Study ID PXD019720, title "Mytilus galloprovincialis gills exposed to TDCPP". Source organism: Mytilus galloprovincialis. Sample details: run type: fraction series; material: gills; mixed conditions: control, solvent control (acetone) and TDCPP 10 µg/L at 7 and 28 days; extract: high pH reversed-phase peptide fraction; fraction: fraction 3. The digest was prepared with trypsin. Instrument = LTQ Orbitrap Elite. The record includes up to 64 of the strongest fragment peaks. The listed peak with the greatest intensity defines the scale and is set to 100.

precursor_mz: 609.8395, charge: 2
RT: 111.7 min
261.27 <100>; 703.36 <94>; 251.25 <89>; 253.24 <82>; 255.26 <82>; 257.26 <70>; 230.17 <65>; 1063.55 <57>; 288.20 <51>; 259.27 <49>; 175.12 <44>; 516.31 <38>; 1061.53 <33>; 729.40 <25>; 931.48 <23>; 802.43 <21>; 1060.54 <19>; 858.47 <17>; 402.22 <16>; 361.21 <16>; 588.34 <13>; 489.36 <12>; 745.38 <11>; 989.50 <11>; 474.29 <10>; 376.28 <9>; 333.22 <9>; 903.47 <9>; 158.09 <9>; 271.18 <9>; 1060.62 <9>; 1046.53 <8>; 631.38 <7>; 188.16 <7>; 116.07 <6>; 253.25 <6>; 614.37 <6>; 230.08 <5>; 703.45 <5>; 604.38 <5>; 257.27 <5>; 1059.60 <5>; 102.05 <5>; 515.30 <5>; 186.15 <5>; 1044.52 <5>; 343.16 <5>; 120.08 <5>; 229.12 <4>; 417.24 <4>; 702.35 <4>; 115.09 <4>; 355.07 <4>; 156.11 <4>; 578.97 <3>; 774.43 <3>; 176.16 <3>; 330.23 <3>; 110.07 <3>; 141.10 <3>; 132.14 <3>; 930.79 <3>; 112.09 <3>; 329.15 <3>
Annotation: y1 +R (175.12) | y2 +I (288.20) | y3 +E (417.24) | y4 +V (516.31) | y6 +ND (745.38) | y7 +L (858.47) | b1 +(tmt)-M (361.21) | b2 +L (474.29) | b3 +N (588.34) | b4 +D (703.36) | b5 +V (802.43) | b6 +E (931.48) | y1-NH3 (158.09) | y2-NH3 (271.18) | a1 (333.22) | a5 (774.43) | internal NDV (329.15) | internal LND (343.16) | E immonium (102.05) | R-NH3 immonium (112.09) | whole tag (230.17)
Call: (tmt)-MLNDVEIR
Probability correct: 99%
Chemical formula: C49[13C]4H92N13[15N]O16S
Precursor error: +0.3 ppm
Matched intensity: 36%
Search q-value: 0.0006
Source protein: Mitochondria-eating protein (MGAL_10B062351, A0A8B6E895)
Residues: 163-170
Species: Mytilus galloprovincialis